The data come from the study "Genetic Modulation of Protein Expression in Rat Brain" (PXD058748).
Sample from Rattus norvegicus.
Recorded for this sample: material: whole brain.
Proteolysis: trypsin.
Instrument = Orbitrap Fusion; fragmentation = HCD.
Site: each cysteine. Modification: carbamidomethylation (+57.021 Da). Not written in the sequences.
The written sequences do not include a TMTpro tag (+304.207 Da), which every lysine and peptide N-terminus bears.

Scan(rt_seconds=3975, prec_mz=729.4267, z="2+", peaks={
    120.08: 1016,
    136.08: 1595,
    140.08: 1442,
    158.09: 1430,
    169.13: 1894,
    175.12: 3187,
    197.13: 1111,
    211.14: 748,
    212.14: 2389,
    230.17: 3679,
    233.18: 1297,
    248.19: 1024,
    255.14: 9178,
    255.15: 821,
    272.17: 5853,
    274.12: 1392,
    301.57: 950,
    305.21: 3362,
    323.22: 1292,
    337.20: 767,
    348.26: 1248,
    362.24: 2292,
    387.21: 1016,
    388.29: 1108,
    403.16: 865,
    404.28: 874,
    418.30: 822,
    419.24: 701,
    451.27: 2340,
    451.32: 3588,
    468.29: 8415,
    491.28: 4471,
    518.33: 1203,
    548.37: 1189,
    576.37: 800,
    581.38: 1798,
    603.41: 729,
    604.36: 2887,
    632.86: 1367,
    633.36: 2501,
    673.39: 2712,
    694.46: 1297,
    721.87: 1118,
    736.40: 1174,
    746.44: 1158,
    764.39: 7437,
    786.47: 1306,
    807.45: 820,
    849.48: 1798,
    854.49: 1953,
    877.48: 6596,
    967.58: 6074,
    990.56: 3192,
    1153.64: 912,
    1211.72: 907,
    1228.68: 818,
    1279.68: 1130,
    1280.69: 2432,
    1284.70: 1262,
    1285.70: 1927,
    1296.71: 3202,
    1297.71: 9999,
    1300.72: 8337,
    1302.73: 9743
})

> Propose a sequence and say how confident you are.
GELCIIPVPR, 99%

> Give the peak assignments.
158.09	y1-NH3
169.13	int. PV-CO
175.12	y1
197.13	int. PV
211.14	int. IP
255.14	y2-NH3
272.17	y2
274.12	int. LC
305.21	intact tag
362.24	b1
387.21	int. LCI
403.16	int. ELC
451.27	y4-NH3
468.29	y4
491.28	b2
576.37	a3
581.38	y5
604.36	b3
694.46	y6
736.40	a4
764.39	b4
849.48	a5
854.49	y7
877.48	b5
967.58	y8
990.56	b6

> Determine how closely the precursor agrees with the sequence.
The calculated m/z comes out at 729.4271, for an error of -0.6 ppm.